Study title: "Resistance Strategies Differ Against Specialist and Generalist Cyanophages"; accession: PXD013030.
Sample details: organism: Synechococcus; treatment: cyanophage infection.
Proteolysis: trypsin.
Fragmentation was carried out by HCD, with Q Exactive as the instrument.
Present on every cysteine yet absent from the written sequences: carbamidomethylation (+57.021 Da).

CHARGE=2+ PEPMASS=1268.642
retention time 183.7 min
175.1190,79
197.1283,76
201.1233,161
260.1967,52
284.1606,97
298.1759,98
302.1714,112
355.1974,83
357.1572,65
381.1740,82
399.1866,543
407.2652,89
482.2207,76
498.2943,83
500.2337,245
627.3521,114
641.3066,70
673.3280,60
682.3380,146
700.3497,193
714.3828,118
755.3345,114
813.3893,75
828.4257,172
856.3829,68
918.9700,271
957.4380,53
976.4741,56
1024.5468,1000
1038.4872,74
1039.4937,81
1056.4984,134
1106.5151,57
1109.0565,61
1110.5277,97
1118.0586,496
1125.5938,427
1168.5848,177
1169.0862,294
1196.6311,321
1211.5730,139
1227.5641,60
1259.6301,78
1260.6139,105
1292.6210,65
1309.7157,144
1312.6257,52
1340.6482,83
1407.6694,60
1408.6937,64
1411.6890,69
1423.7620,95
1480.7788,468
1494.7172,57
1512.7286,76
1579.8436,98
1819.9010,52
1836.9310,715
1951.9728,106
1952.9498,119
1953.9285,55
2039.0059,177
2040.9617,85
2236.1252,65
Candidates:
1) TVTPVSDPCVGNLATPVNSGYFIK	99%
Monoisotopic mass: 2535.2679 Da
Intensity explained: 81%
Bond coverage: 17 of 23
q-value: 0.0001
Precursor neutral mass: 2535.269 Da
Peaks accounted for:
  197.1283 internal-PV
  201.1233 b2
  260.1967 y2
  284.1606 b3-H2O
  298.1759 internal-VTP
  302.1714 b3
  357.1572 internal-PCV
  399.1866 internal-PVSD
  407.2652 y3
  498.2943 b5
  627.3521 y5
  641.3066 internal-PCVGNL
  682.3380 b7-H2O
  700.3497 b7
  714.3828 y6
  828.4257 y7
  918.9700 y17(2+)
  957.4380 b9
  976.4741 y18(2+)
  1024.5468 y9
  1038.4872 b10-H2O
  1039.4937 b10-H2O 13C
  1056.4984 b10
  1109.0565 y21-H2O(2+)
  1118.0586 y21(2+)
  1125.5938 y10
  1168.5848 y22(2+)
  1169.0862 y22(2+) 13C
  1196.6311 y11
  1227.5641 b12
  1259.6301 parent-H2O(2+)
  1309.7157 y12
  1340.6482 b13
  1411.6890 b14
  1423.7620 y13
  1480.7788 y14
  1494.7172 b15-H2O
  1512.7286 b15
  1579.8436 y15
  1819.9010 y17-NH3
  1836.9310 y17
  1951.9728 y18
  2039.0059 y19